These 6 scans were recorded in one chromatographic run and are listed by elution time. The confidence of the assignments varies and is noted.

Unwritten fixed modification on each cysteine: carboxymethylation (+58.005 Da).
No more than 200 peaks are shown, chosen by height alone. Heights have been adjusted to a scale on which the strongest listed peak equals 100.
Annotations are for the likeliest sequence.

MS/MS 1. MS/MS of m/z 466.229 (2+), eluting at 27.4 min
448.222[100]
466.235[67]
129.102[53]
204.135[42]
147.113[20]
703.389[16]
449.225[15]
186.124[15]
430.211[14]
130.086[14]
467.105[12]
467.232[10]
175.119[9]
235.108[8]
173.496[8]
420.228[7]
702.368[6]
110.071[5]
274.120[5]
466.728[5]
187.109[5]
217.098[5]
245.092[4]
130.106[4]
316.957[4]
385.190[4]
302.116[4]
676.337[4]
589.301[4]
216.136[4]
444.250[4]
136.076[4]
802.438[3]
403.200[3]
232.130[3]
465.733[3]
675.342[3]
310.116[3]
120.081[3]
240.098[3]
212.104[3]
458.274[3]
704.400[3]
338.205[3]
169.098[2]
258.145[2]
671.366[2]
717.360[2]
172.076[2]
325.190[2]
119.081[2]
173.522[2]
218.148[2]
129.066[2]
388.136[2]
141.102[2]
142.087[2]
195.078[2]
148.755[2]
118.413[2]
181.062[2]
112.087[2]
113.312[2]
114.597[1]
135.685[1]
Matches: unknown

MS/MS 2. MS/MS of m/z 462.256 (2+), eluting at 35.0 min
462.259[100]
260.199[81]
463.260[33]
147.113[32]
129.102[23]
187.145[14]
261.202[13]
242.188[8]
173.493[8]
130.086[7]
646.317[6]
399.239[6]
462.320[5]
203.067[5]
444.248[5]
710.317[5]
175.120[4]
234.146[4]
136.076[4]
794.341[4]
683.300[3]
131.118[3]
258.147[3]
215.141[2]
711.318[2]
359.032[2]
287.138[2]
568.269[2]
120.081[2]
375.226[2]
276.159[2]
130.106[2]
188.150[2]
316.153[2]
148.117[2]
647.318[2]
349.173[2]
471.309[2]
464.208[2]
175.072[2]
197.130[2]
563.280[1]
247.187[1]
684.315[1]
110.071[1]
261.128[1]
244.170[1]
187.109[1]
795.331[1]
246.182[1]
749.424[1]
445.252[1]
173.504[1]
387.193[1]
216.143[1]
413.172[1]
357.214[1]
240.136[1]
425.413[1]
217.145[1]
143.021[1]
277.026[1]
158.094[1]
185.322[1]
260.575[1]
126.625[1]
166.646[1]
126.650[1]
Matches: not identified

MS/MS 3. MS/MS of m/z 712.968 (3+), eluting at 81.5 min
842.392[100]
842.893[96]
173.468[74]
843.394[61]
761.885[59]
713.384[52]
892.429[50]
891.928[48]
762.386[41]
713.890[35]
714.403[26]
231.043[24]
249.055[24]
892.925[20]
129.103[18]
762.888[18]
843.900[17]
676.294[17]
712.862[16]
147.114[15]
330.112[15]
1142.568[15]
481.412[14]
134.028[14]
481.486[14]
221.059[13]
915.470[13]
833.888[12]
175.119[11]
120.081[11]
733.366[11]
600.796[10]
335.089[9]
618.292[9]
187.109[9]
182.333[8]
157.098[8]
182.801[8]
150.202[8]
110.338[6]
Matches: none found

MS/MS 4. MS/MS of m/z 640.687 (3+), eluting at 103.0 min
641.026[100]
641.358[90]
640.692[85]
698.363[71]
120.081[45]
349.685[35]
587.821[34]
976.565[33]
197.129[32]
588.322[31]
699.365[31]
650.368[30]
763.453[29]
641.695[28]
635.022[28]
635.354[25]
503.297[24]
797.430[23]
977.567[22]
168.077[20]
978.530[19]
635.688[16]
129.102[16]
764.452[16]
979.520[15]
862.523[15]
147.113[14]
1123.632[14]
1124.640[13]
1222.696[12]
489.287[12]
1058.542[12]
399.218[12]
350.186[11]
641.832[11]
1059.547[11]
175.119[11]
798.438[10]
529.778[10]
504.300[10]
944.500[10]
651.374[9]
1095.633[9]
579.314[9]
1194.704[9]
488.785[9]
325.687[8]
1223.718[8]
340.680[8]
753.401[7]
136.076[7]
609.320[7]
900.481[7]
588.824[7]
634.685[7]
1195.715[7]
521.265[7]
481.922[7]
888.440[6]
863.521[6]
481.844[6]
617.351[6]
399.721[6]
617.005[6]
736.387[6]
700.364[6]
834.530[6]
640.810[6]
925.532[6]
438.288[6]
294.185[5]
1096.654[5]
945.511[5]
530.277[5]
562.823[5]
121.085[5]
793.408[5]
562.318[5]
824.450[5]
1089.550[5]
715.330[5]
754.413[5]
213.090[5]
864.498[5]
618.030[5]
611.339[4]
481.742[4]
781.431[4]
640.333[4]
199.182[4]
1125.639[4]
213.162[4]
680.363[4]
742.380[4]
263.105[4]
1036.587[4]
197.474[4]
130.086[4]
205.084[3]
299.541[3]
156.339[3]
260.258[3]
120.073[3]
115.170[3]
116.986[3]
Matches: no peptide assigned

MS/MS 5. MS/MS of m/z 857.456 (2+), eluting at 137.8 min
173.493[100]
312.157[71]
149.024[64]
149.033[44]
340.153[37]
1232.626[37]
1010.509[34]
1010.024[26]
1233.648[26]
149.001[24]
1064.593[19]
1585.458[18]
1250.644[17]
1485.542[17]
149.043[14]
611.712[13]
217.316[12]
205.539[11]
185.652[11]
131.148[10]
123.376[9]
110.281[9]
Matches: not identified

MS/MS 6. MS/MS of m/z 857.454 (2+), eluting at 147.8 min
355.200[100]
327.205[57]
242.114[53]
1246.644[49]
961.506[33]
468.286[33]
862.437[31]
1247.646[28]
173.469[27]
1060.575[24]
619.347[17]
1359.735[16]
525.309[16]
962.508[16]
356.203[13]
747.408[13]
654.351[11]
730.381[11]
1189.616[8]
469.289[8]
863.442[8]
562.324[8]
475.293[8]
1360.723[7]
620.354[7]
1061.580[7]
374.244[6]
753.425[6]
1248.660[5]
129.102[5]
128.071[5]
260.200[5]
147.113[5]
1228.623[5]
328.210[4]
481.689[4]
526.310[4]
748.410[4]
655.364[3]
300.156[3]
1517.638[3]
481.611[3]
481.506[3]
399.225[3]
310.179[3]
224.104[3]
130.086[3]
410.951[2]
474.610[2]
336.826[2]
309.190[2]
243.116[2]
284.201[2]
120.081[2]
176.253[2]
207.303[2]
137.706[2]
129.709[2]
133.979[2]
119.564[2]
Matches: none found

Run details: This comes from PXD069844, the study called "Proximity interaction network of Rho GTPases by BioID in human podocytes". Sample organism: Homo sapiens. Enzyme used for proteolysis: trypsin. Source instrument: Orbitrap Fusion.